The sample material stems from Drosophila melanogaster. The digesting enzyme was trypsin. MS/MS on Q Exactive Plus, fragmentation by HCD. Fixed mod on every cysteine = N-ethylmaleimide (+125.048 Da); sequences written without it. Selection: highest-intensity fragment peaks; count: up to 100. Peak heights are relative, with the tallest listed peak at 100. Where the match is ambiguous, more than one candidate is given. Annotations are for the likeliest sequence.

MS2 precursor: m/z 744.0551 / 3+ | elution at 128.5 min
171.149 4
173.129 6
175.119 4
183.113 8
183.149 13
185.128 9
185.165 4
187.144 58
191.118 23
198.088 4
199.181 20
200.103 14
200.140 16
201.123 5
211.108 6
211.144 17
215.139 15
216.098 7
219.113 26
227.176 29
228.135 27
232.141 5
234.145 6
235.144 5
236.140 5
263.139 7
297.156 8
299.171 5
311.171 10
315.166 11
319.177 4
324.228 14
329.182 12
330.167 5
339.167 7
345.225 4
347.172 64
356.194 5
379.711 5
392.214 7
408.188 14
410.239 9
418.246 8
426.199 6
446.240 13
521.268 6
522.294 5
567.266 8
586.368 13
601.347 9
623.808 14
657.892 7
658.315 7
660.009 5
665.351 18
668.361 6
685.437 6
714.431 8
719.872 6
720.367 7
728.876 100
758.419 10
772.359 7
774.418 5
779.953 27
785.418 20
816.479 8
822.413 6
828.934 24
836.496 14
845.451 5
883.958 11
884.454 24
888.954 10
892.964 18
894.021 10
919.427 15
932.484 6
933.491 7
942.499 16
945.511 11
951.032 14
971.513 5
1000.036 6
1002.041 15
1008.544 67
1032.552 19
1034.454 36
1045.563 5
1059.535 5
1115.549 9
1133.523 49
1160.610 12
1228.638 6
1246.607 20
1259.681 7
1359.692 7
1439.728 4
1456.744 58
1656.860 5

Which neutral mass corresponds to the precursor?
2229.143 Da, from (m/z − 1.00728) × 3.

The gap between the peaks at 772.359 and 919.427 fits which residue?
Peak-to-peak difference 147.068; matches phenylalanine (F), residue mass 147.068.

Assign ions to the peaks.
y2 +SK (234.145), y4 +SA (392.214), y6 +HE (658.315), y7 +N (772.359), y8 +F (919.427), y9 +D (1034.454), y10 +V (1133.523), y10++ (567.266), y11 +I (1246.607), y11++ (623.808), y12 +L (1359.692), y13 +P (1456.744), y13++ (728.876), y14++ +L (785.418), y15 +S (1656.860), y15++ (828.934), y16++ +Q (892.964), y17++ +V (942.499), b2 +FA (219.113), b3 +Q (347.172), b4 +V (446.240), b7 +QSL (774.418), y13-NH3 (1439.728), y13-H2O++ (719.872), y13-NH3++ (720.367), y16-H2O++ (883.958), y16-NH3++ (884.454), y17-H2O++ (933.491), a2 (191.118), a3 (319.177), a4 (418.246), int. SL-CO (173.129), int. SL-H2O (183.113), int. LP-CO (183.149), int. QS-H2O (198.088), int. LI-CO (199.181), int. AQ (200.103), int. QV-CO (200.140), int. SL (201.123), int. LP (211.144), int. QS (216.098), int. LI (227.176), int. QV (228.135), int. VQS-H2O (297.156), int. AQV (299.171), int. QSL-H2O (311.171), int. VQS (315.166), int. LPL (324.228), int. QSL (329.182), int. QVQ (356.194)

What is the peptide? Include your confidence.
FAQVQSLPLIVDFNHESASK 99%

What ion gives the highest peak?
The signal at m/z 728.876 corresponds to y13++, namely the last 13 residues (PLIVDFNHESASK), charge 2+.